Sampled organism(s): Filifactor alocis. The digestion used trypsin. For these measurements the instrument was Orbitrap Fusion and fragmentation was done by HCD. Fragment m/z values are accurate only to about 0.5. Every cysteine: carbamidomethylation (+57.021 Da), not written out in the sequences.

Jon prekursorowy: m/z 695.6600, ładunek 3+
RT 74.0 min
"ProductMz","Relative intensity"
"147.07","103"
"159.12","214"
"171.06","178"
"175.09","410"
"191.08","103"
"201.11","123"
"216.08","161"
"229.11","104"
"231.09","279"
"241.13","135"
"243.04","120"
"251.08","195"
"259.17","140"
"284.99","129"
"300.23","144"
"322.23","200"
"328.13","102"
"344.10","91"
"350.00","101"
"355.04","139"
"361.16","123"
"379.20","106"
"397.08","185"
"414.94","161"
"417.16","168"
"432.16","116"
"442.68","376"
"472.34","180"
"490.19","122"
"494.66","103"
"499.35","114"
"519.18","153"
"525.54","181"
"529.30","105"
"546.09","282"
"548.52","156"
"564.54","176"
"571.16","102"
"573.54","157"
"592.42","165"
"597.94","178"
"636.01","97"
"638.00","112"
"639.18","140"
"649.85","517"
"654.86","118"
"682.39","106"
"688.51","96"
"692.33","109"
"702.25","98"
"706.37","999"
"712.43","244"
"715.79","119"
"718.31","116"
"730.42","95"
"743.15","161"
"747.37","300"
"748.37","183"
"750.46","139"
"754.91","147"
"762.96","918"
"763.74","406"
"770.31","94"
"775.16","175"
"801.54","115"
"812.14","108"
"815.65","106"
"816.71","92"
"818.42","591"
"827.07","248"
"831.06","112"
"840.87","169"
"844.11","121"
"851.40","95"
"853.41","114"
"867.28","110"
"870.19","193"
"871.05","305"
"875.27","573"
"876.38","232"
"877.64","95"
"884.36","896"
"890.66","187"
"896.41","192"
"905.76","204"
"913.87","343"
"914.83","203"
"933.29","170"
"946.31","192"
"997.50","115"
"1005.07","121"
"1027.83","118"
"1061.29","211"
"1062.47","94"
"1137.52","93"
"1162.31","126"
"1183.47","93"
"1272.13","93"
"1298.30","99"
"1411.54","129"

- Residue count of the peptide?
  It contains 17 residues.

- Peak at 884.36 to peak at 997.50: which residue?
  It works out to 113.14, which fits leucine or isoleucine (L/I) (residue mass 113.08).

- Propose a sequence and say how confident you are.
  EESSQIIDWIHNNTQDR
Confidence: 0.99

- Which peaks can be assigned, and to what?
  175.09  y1
519.18  y4
747.37  y6
884.36  y7
997.50  y8
499.35  y8^2
1183.47  y9
649.85  y10^2
1411.54  y11
706.37  y11^2
762.96  y12^2
827.07  y13^2
913.87  y15^2
259.17  b2
241.13  b2-H2O
328.13  b3-H2O
770.31  b7-NH3
231.09  a2
442.68  b8-H2O^2 or y7^2
592.42  y9^2 or b10-H2O^2
159.12  Imm-W
748.37  y6 iso1

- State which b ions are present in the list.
  b2.

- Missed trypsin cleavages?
  None were missed.

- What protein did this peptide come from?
  Phosphoribosylformylglycinamidine cyclo-ligase (purM, D6GSD9), residues 312 to 328.

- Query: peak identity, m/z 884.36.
  The ion y7 accounts for m/z 884.36: the last 7 residues (HNNTQDR), charge 1+.